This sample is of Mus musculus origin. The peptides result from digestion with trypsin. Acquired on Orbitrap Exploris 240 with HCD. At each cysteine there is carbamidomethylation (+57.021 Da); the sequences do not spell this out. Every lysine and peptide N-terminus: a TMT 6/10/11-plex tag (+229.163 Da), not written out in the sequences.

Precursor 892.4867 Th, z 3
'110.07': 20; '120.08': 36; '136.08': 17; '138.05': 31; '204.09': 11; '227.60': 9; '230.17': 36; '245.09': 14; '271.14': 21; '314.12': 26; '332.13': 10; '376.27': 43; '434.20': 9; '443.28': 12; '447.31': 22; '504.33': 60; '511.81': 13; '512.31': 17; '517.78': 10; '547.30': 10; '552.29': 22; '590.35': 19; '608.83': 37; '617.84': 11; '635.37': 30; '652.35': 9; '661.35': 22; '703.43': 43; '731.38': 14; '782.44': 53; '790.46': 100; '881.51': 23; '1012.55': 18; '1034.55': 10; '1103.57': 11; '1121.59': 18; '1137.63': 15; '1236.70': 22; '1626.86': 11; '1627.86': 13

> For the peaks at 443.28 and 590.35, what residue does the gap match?
Peak-to-peak difference 147.07; matches phenylalanine (F), residue mass 147.07.

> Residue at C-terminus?
Lysine, written K.

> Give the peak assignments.
376.27	y1 +K
447.31	y2 +A
504.33	y3 +G
635.37	y4 +M
782.44	y5 +F
881.51	y6 +V
1012.55	y7 +M
443.28	b2 +NV
590.35	b3 +F
703.43	b4 +L
790.46	b5 +S
1034.55	b7 +PM[Oxidation]
1121.59	b8 +S
1103.57	b8-H2O
245.09	int(PM[Oxidation])
314.12	int(SPM[Oxidation]-H2O)
332.13	int(SPM[Oxidation])
120.08	immonium F
230.17	cleaved tag

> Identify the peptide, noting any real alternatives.
1) NVFLSPM[Oxidation]SISSALAMVFMGAK - 99%

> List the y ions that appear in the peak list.
y1, y2, y3, y4, y5, y6 and y7.

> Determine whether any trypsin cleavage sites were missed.
Count: 0.

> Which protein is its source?
Serpin B6 (Serpinb6, Q60854), residues 26 to 46 (not unique: other genes encoding it, 1).

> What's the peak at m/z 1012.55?
The signal at m/z 1012.55 is annotated y7: the last 7 residues (MVFMGAK), charge 1+.